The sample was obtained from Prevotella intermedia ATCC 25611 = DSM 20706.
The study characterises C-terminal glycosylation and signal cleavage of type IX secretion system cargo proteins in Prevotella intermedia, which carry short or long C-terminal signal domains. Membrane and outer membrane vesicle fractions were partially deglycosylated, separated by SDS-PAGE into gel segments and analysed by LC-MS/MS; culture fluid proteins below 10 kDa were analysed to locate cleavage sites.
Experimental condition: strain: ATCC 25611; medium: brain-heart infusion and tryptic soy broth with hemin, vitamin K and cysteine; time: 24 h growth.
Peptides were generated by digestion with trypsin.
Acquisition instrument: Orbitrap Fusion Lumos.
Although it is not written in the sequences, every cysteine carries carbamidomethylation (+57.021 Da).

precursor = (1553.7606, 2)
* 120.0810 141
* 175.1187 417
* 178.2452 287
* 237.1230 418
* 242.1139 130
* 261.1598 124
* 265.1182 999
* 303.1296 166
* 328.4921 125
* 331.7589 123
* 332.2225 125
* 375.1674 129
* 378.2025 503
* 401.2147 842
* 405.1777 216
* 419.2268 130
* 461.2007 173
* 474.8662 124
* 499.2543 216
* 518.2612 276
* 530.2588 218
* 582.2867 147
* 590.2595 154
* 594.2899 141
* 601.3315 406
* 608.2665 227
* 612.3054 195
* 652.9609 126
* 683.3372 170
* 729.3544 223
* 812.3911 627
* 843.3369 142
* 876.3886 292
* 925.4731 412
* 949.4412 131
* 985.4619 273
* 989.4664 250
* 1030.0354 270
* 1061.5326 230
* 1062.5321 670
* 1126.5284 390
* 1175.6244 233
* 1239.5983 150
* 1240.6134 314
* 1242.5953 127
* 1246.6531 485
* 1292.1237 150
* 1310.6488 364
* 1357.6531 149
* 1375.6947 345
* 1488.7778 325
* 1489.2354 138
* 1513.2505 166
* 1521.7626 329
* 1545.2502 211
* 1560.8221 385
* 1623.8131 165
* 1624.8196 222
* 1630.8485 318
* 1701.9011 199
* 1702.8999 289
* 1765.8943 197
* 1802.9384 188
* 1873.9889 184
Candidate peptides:
1. TYIFSASNTPSATAAALEALHIM[Oxidation]QAEPER, 99%
Elemental formula: C135H212N36O46S
Monoisotopic mass: 3105.5077 Da
Precursor error: -0.3 ppm
Explained intensity: 69%
Bonds covered: 15 of 28
Ion assignments:
  120.08 immonium F
  175.12 y1+
  237.12 a2+
  261.16 IF internal
  265.12 b2+
  303.13 SNT internal
  378.20 b3+
  401.21 y3+
  419.23 IFSA internal
  499.25 PSATAA internal
  530.26 y4+
  594.29 b5-H2O+
  612.31 b5+
  683.34 b6+
  729.35 y6+
  812.39 y7-CH4SO+
  876.39 y7+
  925.47 y8-CH4SO+
  985.46 b9+
  989.47 y8+
  1061.53 y20++
  1062.53 y9-CH4SO+
  1126.53 y9+
  1246.65 y11-CH4SO+
  1310.65 y11+
  1375.69 y12-CH4SO+
  1488.78 y13-CH4SO+
  1521.76 p-CH4SO++
  1545.25 p-NH3++
  1623.81 y14+
  1624.82 y14+ M+1
  1630.85 y15-CH4SO+
  1701.90 y16-CH4SO+
  1702.90 y16-CH4SO+ M+1
  1765.89 y16+
  1802.94 y17-CH4SO+